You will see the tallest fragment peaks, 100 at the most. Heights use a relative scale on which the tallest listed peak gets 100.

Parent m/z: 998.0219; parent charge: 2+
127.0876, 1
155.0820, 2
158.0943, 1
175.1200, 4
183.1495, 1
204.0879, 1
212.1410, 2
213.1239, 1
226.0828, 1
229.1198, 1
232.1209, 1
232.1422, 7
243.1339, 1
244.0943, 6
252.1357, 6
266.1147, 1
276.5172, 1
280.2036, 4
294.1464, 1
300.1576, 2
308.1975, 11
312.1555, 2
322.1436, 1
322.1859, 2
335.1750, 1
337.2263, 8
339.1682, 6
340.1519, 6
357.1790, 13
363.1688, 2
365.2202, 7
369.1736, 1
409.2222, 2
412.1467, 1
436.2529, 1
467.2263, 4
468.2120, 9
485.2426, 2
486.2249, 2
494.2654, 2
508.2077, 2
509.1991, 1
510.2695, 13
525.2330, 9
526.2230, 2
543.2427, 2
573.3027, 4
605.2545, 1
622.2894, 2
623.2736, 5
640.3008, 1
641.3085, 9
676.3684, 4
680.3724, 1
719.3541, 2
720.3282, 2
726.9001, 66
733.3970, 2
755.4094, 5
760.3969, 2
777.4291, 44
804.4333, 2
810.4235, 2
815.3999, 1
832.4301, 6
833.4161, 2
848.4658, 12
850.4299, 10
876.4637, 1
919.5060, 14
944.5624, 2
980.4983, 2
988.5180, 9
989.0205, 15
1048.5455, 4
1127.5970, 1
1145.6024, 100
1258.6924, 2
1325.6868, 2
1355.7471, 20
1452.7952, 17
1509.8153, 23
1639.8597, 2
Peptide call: QDLQ[+0.9840]GPPLPEAAPGITSFR (confident, 99%)
Modifications: deamidation on Q4 | Monoisotopic mass: 1994.0109 Da | Mass error: +9.2 ppm | Share of listed intensity explained: 84% | Protein: Chondroitin sulfate synthase 3 (CHSY3, Q70JA7) | Organism: Homo sapiens
What each peak is: 127.0876 internal-GP-28, 155.0820 internal-GP, 158.0943 y1-17, 175.1200 y1, 226.0828 b2-18, 229.1198 internal-DL, 243.1339 internal-LQ[+0.9840], 244.0943 b2, 252.1357 internal-GPP, 300.1576 internal-LQ[+0.9840]G, 308.1975 internal-PPL, 322.1859 y2, 339.1682 b3-18, 340.1519 b3-17, 357.1790 b3, 365.2202 internal-GPPL, 409.2222 y3, 468.2120 b4-18, 486.2249 b4, 510.2695 y4, 525.2330 b5-18, 526.2230 b5-17, 543.2427 b5, 573.3027 y11(2+), 622.2894 b6-18, 623.2736 b6-17, 640.3008 b6, 680.3724 y6, 720.3282 b7-17, 726.9001 y14(2+), 755.4094 y15(2+), 760.3969 y7-17, 777.4291 y7, 832.4301 b8-18, 833.4161 b8-17, 848.4658 y8, 850.4299 b8, 876.4637 y17(2+), 919.5060 y9, 989.0205 precursor-18(2+), 1048.5455 y10, 1127.5970 y11-18, 1145.6024 y11, 1258.6924 y12, 1355.7471 y13, 1452.7952 y14, 1509.8153 y15

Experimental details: The sample was prepared from Homo sapiens. Proteolysis: trypsin. Method used for fragmentation: HCD.